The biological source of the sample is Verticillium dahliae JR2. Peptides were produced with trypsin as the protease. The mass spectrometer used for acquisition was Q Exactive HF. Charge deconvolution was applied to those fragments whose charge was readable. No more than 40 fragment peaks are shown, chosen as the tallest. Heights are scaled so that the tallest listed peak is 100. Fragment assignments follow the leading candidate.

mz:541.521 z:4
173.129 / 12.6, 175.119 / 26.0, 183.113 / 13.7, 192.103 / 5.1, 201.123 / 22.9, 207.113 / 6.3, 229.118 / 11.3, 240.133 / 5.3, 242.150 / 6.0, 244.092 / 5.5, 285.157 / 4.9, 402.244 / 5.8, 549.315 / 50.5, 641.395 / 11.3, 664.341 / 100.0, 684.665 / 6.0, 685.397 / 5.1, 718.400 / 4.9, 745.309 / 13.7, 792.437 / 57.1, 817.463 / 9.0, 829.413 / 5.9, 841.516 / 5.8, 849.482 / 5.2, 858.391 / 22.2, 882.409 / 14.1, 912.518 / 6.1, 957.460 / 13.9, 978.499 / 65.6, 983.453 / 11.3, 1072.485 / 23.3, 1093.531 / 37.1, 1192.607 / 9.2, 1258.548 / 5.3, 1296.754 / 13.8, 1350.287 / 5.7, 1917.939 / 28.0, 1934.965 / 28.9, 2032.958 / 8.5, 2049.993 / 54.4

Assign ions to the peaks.
175.119	y1 +R
402.244	y3 +QV
549.315	y4 +F
664.341	y5 +D
792.437	y6 +K
978.499	y8 +GE
1093.531	y9 +D
1192.607	y10 +V
1934.965	y16
2049.993	y17 +D
229.118	b2 +LD
858.391	b7
1917.939	y16-NH3
2032.958	y17-NH3
201.123	a2
244.092	internal-DQ

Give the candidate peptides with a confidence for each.
LDQTERDIVDGEKDFQVR
Estimated confidence: almost certain, 99%

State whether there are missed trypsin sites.
2, after R6 and K13.

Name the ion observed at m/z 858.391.
Ion b7 is the peak at m/z 858.391: the first 7 residues (LDQTERD), charge 1+.